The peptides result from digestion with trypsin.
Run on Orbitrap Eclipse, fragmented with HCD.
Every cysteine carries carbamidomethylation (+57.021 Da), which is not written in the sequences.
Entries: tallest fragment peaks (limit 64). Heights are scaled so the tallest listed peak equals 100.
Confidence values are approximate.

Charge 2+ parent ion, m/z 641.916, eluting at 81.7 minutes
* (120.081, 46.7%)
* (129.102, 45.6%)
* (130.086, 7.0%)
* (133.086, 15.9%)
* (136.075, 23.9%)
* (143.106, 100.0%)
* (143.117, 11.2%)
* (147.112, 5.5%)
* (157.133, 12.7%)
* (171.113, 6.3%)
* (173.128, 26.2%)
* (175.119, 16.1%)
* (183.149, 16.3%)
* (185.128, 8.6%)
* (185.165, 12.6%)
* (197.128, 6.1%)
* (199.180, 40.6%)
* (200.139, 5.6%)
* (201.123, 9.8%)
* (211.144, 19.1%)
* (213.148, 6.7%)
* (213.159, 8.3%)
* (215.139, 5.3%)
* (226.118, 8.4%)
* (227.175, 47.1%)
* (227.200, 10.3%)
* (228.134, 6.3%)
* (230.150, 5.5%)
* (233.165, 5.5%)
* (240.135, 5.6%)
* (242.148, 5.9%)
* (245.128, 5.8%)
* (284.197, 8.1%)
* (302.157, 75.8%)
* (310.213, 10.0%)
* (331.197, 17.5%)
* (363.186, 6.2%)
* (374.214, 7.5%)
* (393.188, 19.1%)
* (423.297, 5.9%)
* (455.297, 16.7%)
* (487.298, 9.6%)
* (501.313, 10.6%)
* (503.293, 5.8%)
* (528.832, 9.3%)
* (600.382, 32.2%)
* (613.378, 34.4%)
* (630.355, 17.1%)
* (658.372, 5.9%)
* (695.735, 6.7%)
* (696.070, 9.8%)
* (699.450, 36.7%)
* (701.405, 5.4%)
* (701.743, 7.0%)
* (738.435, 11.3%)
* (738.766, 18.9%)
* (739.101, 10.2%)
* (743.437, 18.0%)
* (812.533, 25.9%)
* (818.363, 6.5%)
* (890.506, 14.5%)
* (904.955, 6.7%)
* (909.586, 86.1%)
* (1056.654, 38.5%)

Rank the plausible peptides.
IIFPLVILAQR
Reliability: 0.99

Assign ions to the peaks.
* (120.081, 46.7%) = immonium F
* (129.102, 45.6%) = n/a
* (130.086, 7.0%) = n/a
* (133.086, 15.9%) = n/a
* (136.075, 23.9%) = n/a
* (143.106, 100.0%) = n/a
* (143.117, 11.2%) = n/a
* (147.112, 5.5%) = n/a
* (157.133, 12.7%) = n/a
* (171.113, 6.3%) = n/a
* (173.128, 26.2%) = n/a
* (175.119, 16.1%) = y1
* (183.149, 16.3%) = n/a
* (185.128, 8.6%) = n/a
* (185.165, 12.6%) = n/a
* (197.128, 6.1%) = n/a
* (199.180, 40.6%) = a2
* (200.139, 5.6%) = n/a
* (201.123, 9.8%) = n/a
* (211.144, 19.1%) = n/a
* (213.148, 6.7%) = n/a
* (213.159, 8.3%) = n/a
* (215.139, 5.3%) = n/a
* (226.118, 8.4%) = n/a
* (227.175, 47.1%) = b2
* (227.200, 10.3%) = n/a
* (228.134, 6.3%) = n/a
* (230.150, 5.5%) = n/a
* (233.165, 5.5%) = n/a
* (240.135, 5.6%) = n/a
* (242.148, 5.9%) = n/a
* (245.128, 5.8%) = n/a
* (284.197, 8.1%) = n/a
* (302.157, 75.8%) = n/a
* (310.213, 10.0%) = PLV internal
* (331.197, 17.5%) = n/a
* (363.186, 6.2%) = n/a
* (374.214, 7.5%) = y3
* (393.188, 19.1%) = n/a
* (423.297, 5.9%) = PLVI internal
* (455.297, 16.7%) = y8(2+)
* (487.298, 9.6%) = y4
* (501.313, 10.6%) = n/a
* (503.293, 5.8%) = n/a
* (528.832, 9.3%) = y9(2+)
* (600.382, 32.2%) = y5
* (613.378, 34.4%) = n/a
* (630.355, 17.1%) = n/a
* (658.372, 5.9%) = n/a
* (695.735, 6.7%) = n/a
* (696.070, 9.8%) = n/a
* (699.450, 36.7%) = y6
* (701.405, 5.4%) = n/a
* (701.743, 7.0%) = n/a
* (738.435, 11.3%) = n/a
* (738.766, 18.9%) = n/a
* (739.101, 10.2%) = n/a
* (743.437, 18.0%) = n/a
* (812.533, 25.9%) = y7
* (818.363, 6.5%) = n/a
* (890.506, 14.5%) = n/a
* (904.955, 6.7%) = n/a
* (909.586, 86.1%) = y8
* (1056.654, 38.5%) = y9

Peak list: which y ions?
y1, y3, y4, y5, y6, y7, y8 and y9.